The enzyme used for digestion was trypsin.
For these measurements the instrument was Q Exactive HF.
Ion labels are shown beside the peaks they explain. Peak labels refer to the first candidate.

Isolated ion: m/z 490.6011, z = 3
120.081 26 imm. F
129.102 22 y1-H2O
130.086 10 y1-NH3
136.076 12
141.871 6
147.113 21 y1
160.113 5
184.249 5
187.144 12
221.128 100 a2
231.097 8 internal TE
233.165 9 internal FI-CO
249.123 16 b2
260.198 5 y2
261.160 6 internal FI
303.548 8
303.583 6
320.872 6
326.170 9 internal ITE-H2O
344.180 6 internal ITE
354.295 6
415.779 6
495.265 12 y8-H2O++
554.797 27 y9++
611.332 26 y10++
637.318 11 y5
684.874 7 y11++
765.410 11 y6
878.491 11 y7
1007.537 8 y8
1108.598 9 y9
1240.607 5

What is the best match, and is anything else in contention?
TFITELKDDFLK
ID confidence: almost certain

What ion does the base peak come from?
Identity of m/z 221.128: a2 - the first 2 residues (TF), charge 1+, minus CO.

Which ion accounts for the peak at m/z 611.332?
m/z 611.332, ion y10++, the last 10 residues (ITELKDDFLK), charge 2+.